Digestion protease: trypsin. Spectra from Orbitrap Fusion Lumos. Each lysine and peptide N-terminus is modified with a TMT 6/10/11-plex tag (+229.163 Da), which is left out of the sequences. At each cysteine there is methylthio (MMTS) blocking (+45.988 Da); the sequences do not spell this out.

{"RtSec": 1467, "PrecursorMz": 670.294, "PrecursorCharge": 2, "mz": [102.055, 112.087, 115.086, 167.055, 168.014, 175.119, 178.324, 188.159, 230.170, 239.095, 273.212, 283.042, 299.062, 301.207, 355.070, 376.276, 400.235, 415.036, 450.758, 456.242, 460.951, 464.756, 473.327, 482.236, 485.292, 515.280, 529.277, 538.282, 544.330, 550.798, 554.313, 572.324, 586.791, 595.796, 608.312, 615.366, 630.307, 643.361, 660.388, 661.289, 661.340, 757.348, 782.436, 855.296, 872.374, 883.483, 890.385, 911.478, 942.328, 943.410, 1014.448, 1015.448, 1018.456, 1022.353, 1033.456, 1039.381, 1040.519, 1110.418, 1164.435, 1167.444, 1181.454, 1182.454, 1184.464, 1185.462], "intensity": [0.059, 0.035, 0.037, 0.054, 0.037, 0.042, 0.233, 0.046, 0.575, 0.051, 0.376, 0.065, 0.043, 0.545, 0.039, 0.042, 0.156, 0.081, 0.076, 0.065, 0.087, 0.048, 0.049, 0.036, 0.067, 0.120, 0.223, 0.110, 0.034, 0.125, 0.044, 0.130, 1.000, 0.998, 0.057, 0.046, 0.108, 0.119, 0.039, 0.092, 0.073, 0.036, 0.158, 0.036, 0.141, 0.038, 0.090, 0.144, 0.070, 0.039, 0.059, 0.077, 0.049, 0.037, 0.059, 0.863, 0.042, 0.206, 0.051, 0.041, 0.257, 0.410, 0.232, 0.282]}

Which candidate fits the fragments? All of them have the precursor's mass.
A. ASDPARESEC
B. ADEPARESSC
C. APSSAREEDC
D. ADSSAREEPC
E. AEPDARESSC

APSSAREEDC (C). Matched b and y ion counts: 4 for A, 4 for B, 13 for C, 5 for D and 4 for E.

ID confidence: 99%
Fragment matches: 168.01 = y1; 283.04 = y2; 855.30 = y7; 942.33 = y8; 1039.38 = y9; 301.21 = b1; 485.29 = b3; 572.32 = b4; 643.36 = b5; 400.24 = b6++; 464.76 = b7++; 529.28 = b8++; 586.79 = b9++; 1022.35 = y9-NH3; 554.31 = b4-H2O; 782.44 = b6-NH3; 911.48 = b7-NH3; 456.24 = b7-NH3++; 1040.52 = b8-NH3; 273.21 = a1; 544.33 = a4; 615.37 = a5; 661.29 = precursor-H2O++; 102.06 = imm. E; 112.09 = imm. R-NH3; 230.17 = intact tag